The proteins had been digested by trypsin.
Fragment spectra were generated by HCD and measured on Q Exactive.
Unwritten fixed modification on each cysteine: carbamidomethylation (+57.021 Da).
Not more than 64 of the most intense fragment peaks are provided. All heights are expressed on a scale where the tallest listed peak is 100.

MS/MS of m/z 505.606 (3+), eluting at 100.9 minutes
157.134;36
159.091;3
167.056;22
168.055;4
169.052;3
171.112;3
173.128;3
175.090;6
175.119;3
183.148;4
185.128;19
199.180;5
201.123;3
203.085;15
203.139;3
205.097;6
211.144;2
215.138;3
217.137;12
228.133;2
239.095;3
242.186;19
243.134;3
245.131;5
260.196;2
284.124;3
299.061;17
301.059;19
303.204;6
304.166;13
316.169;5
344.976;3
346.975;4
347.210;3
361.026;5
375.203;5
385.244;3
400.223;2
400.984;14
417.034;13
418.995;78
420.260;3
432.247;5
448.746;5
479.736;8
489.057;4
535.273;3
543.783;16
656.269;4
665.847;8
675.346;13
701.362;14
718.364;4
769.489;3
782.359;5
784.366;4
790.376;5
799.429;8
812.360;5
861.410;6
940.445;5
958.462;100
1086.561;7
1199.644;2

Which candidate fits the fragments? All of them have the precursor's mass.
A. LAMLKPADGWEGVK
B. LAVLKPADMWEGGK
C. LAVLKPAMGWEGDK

Answer: A (LAMLKPADGWEGVK). b and y ion matches: 14 for A, 3 for B and 3 for C.

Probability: 0.99
Peak annotations: 157.134: a2; 159.091: Imm-W; 175.090: int. AM-CO; 185.128: b2; 203.085: int. AM; 217.137: int. ML-CO; 242.186: int. LK; 245.131: int. ML; 284.124: int. PAD; 303.204: y3; 316.169: b3; 432.247: y4; 479.736: y9 2+; 535.273: y10-NH3 2+; 543.783: y10 2+; 656.269: int. PADGWE; 665.847: y12 2+; 675.346: y6; 701.362: y13 2+; 790.376: y7; 861.410: y8; 940.445: y9-H2O; 958.462: y9; 1086.561: y10; 1199.644: y11